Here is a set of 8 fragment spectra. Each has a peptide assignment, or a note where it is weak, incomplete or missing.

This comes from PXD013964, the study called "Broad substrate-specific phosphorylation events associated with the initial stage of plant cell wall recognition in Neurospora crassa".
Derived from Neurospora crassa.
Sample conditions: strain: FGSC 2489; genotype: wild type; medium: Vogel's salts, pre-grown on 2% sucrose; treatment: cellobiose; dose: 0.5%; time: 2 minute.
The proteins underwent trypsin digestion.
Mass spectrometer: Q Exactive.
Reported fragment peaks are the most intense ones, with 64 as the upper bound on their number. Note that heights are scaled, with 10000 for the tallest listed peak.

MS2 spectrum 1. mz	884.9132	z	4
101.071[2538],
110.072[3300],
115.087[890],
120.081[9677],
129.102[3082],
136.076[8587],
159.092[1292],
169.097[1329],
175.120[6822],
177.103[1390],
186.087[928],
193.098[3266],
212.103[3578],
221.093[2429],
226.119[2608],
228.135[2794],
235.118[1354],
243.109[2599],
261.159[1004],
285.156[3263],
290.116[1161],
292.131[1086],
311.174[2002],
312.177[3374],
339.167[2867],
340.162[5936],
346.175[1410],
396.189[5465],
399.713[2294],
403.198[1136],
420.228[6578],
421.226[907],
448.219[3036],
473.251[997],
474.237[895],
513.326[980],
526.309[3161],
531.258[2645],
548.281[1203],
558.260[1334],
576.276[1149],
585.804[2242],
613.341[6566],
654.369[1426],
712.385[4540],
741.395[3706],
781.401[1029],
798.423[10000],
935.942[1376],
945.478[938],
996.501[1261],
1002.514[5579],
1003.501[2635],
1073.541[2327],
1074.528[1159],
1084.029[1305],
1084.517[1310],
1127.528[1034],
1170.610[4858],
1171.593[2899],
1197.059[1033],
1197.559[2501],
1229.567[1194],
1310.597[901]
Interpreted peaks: 798.423 -> y7; 120.081 -> imm F; 136.076 -> imm Y; 175.120 -> y1; 613.341 -> y5; 340.162 -> internal-QPN; 1002.514 -> y9; 1170.610 -> y11; 741.395 -> y6; 212.103 -> internal-PN; 312.177 -> y2; 110.072 -> imm H; 193.098 -> internal-GY-CO; 285.156 -> b4; 526.309 -> y4; 448.219 -> b5; 228.135 -> b3; 226.119 -> internal-QP; 243.109 -> internal-NQ; 101.071 -> imm Q; 221.093 -> internal-GY; 1073.541 -> y10; 399.713 -> y7²⁺; 585.804 -> y11²⁺; 235.118 -> internal-PH; 558.260 -> b6-H2O; 169.097 -> internal-AP; 548.281 -> a6; 1074.528 -> y21-H2O²⁺; 576.276 -> b6; 292.131 -> internal-YQ; 781.401 -> y7-NH3; 473.251 -> y8²⁺; 945.478 -> y8; 186.087 -> internal-GQ; 1310.597 -> y25²⁺
Possible identities:
1) GGLGYQPNQYGM(+15.99)SPQAPHGYASSPAGFGQSTLHR selected as M+2: 45%
2) GGLGYQPNQYGM(+15.99)SPQ(+0.98)APHGYASSPAGFGQSTLHR selected as M+1: 40%

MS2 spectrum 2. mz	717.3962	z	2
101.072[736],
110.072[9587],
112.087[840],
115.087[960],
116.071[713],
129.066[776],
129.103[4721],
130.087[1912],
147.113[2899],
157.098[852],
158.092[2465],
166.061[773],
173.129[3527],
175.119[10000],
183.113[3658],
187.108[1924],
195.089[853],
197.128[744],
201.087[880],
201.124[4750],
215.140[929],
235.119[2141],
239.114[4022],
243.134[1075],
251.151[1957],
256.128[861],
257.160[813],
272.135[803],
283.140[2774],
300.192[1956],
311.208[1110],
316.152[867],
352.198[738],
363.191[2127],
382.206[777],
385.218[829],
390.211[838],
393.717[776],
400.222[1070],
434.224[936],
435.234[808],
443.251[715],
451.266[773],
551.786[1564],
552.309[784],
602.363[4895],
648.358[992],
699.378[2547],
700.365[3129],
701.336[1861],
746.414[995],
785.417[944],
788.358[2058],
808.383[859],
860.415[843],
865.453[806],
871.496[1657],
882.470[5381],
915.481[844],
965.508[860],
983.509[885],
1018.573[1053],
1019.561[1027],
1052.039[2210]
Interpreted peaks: 110.072 -> imm H; 882.470 -> y8; 201.124 -> b2; 129.103 -> y1-H2O; 183.113 -> b2-H2O; 173.129 -> a2; 147.113 -> y1; 363.191 -> y3; 130.087 -> y1-NH3; 551.786 -> y10-H2O²⁺; 648.358 -> y6; 785.417 -> y7; 434.224 -> y4; 983.509 -> y9; 965.508 -> y9-H2O; 435.234 -> b8-H2O²⁺; 865.453 -> y8-NH3; 552.309 -> b5; 393.717 -> b7²⁺; 451.266 -> b4; 352.198 -> internal-IHT
Possible identities:
1) SLIHTPHTLASEK: 99%
Modified residues: none | Cleavages seen: 8 of 12

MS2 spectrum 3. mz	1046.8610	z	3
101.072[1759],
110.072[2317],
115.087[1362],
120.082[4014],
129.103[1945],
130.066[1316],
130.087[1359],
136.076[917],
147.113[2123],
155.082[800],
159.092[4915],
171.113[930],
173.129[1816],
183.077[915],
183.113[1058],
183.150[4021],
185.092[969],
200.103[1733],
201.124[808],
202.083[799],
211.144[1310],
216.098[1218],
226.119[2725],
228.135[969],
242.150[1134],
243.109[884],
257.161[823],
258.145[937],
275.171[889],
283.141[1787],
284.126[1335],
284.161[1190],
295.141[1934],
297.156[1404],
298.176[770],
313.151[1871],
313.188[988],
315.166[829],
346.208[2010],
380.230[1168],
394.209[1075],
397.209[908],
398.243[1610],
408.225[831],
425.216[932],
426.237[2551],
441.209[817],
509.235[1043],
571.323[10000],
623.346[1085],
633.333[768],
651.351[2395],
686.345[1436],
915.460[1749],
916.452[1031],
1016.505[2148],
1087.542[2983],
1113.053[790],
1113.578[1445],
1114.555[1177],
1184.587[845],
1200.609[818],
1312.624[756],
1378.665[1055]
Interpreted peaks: 571.323 -> y5; 183.150 -> internal-PI-CO; 120.082 -> imm F; 1087.542 -> y10; 226.119 -> internal-PQ; 426.237 -> b5; 651.351 -> b8; 1016.505 -> y9; 147.113 -> y1; 346.208 -> y3; 129.103 -> y1-H2O; 295.141 -> b4-H2O; 313.151 -> b4; 173.129 -> internal-LS-CO; 101.072 -> a2; 915.460 -> y8; 200.103 -> internal-AQ; 398.243 -> a5; 686.345 -> y6; 297.156 -> internal-PQA; 130.087 -> y1-NH3; 284.126 -> internal-PAD; 211.144 -> internal-PI; 216.098 -> b3; 242.150 -> internal-QL; 394.209 -> internal-PGAPA; 183.113 -> internal-LS-H2O; 509.235 -> internal-PGAPAD; 916.452 -> b11-H2O; 313.188 -> internal-AQL; 185.092 -> internal-SP; 258.145 -> y2-NH3; 425.216 -> internal-PQAQ; 397.209 -> internal-PADL; 275.171 -> y2; 408.225 -> b5-H2O; 257.161 -> y2-H2O; 1200.609 -> y11; 201.124 -> internal-LS; 155.082 -> internal-PG; 298.176 -> internal-SPI; 633.333 -> b8-H2O
Possible identities:
1) GASPIPGAPADLSAGSFLQ(+0.98)AQLATTQDPQAQK selected as M+1: 35%
2) GASPIPGAPADLSAGSFLQAQ(+0.98)LATTQDPQAQK selected as M+1: 25%
3) GASPIPGAPADLSAGSFLQAQLATTQDPQAQK selected as M+2: 25%

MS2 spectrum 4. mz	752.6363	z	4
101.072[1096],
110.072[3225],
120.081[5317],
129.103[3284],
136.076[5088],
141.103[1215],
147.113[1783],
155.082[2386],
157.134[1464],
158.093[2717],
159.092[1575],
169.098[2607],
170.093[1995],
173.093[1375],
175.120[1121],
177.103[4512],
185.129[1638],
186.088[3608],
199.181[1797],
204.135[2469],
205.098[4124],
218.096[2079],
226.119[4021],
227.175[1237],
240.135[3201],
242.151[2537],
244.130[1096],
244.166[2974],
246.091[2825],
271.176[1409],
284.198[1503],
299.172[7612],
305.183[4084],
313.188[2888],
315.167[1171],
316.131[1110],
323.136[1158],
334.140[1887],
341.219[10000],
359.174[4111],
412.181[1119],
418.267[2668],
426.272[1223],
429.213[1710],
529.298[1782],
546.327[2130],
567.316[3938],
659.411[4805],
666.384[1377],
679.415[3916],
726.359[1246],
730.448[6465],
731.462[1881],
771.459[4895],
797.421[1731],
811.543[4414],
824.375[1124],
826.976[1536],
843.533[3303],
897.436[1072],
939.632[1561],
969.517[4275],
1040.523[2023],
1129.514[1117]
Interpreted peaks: 730.448 -> y7; 120.081 -> imm F; 136.076 -> imm Y; 659.411 -> y6; 305.183 -> y3; 226.119 -> b3-H2O; 843.533 -> y8; 129.103 -> y1-H2O; 110.072 -> imm H; 313.188 -> internal-AIQ; 418.267 -> y4; 242.151 -> internal-AGL; 204.135 -> y2; 155.082 -> b2-H2O; 546.327 -> y5; 147.113 -> y1; 529.298 -> y5-NH3; 429.213 -> b5; 284.198 -> internal-GLL; 173.093 -> b2; 426.272 -> internal-LAIQ; 315.167 -> b4; 412.181 -> b5-NH3; 244.130 -> b3; 101.072 -> imm Q
Possible identities:
1) ATAANPGAEAFAHNYAYSDAGLLAIQITGK selected as M+1: 85%
2) ATAANPGAEAFAHN(+0.98)YAYSDAGLLAIQITGK: 5%
Modified residues: none | Cleavages seen: 12 of 29

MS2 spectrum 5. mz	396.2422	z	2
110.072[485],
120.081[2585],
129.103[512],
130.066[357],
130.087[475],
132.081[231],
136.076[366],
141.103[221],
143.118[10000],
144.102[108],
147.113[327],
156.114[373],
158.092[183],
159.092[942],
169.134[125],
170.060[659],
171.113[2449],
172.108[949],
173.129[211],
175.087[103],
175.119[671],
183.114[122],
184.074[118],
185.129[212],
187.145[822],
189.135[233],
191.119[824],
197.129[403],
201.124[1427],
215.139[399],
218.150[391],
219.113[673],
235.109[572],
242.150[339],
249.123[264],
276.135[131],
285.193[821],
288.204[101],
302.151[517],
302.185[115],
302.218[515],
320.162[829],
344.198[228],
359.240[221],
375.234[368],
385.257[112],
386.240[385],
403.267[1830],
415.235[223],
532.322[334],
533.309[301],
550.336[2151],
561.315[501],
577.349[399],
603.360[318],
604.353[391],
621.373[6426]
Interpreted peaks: 143.118 -> a2; 621.373 -> y5; 120.081 -> imm F; 171.113 -> b2; 550.336 -> y4; 403.267 -> y3; 172.108 -> y1-NH3; 320.162 -> internal-AFT; 191.119 -> internal-AF-CO; 187.145 -> internal-TI-CO; 285.193 -> y2-NH3; 219.113 -> internal-AF; 302.151 -> internal-AFT-H2O; 302.218 -> y2; 197.129 -> internal-TI-H2O; 215.139 -> internal-TI; 386.240 -> y3-NH3; 242.150 -> b3; 532.322 -> y4-H2O; 533.309 -> y4-NH3; 249.123 -> internal-FT; 189.135 -> y1; 185.129 -> internal-IA; 302.185 -> y5-H2O²⁺; 385.257 -> y3-H2O
Possible identities:
1) GIAFTIR(+14.02): 75%

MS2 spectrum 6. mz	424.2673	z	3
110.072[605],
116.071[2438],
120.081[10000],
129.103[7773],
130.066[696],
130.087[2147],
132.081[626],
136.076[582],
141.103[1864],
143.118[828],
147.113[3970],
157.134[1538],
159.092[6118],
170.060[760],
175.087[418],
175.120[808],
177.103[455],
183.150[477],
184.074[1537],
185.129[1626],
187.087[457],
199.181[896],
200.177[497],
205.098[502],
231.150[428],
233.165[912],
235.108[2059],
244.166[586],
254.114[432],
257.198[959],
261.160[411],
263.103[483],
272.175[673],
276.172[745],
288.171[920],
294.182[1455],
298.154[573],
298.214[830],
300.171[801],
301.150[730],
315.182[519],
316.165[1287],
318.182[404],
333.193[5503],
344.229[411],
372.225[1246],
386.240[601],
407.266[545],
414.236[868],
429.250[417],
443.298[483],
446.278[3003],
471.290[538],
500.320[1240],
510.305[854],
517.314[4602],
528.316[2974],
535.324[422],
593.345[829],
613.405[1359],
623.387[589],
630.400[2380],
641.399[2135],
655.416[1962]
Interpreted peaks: 129.103 -> y1-H2O; 159.092 -> imm W; 333.193 -> y2; 517.314 -> y4; 147.113 -> y1; 446.278 -> y3; 528.316 -> b6; 630.400 -> y5; 130.087 -> y1-NH3; 641.399 -> b7; 613.405 -> a7; 316.165 -> y2-NH3; 372.225 -> b4; 500.320 -> a6; 510.305 -> b6-H2O; 298.214 -> internal-LLA; 301.150 -> internal-SGVG; 623.387 -> b7-H2O; 471.290 -> b5; 315.182 -> y2-H2O; 200.177 -> a2; 443.298 -> a5; 429.250 -> y3-NH3; 344.229 -> a4
Possible identities:
1) KVSGVGLLALWK: 99%
Modified residues: none | Cleavages seen: 8 of 11

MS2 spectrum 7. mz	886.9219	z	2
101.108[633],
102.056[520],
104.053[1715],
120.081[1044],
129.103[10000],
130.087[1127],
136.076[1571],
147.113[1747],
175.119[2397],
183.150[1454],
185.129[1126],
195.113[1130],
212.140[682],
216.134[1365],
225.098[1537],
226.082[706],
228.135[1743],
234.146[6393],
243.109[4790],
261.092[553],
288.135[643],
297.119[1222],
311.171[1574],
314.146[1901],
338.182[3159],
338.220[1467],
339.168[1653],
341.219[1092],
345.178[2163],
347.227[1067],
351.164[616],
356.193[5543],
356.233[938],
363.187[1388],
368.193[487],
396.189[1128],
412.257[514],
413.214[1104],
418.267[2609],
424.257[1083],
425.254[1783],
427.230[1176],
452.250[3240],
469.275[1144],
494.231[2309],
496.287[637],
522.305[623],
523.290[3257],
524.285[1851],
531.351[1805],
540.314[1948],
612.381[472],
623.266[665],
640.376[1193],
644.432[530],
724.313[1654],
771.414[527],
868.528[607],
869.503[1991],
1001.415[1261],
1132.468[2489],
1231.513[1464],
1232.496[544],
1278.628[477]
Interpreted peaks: 129.103 -> y1-H2O; 234.146 -> y2; 523.290 -> b5-H2O; 1132.468 -> y9; 494.231 -> y4; 345.178 -> y3-H2O; 314.146 -> internal-QNA; 524.285 -> b5-NH3; 147.113 -> y1; 104.053 -> imm M; 724.313 -> y6; 136.076 -> imm Y; 338.220 -> b3-H2O; 1231.513 -> y10; 363.187 -> y3; 216.134 -> y2-H2O; 1001.415 -> y8; 640.376 -> b6; 130.087 -> y1-NH3; 413.214 -> internal-VQNA; 356.233 -> b3; 623.266 -> y5; 101.108 -> a1; 771.414 -> b7; 102.056 -> imm E; 1278.628 -> b11; 612.381 -> a6
Possible identities:
1) KVQNAVMNYTEMESK selected as M+1: 99%
Modified residues: none | Cleavages seen: 10 of 14

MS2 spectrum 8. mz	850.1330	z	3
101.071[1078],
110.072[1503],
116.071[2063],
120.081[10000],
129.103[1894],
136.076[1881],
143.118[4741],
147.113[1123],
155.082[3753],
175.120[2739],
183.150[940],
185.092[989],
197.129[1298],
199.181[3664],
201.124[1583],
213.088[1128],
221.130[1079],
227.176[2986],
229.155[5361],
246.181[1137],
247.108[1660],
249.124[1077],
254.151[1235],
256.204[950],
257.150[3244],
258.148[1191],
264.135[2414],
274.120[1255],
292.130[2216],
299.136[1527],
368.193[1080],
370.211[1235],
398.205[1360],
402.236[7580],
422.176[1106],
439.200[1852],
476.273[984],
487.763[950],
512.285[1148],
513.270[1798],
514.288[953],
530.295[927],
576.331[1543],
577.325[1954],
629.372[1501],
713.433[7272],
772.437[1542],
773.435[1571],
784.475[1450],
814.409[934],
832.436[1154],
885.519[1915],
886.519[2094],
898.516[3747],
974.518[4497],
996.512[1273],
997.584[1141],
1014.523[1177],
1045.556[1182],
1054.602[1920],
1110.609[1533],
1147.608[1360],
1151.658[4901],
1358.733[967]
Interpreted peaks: 120.081 -> imm F; 713.433 -> y6; 1151.658 -> y11; 898.516 -> y8; 199.181 -> a2; 227.176 -> b2; 175.120 -> y1; 1054.602 -> y10; 576.331 -> y11²⁺; 110.072 -> imm H; 784.475 -> y7; 996.512 -> b9-H2O; 254.151 -> internal-VPG; 1014.523 -> b9; 997.584 -> y9; 368.193 -> internal-PGVN; 101.071 -> imm Q; 814.409 -> b7
Possible identities:
1) LLTSDFHSLPDAVPGVNAPIVQTR selected as M+1: 90%
Modified residues: none | Cleavages seen: 10 of 23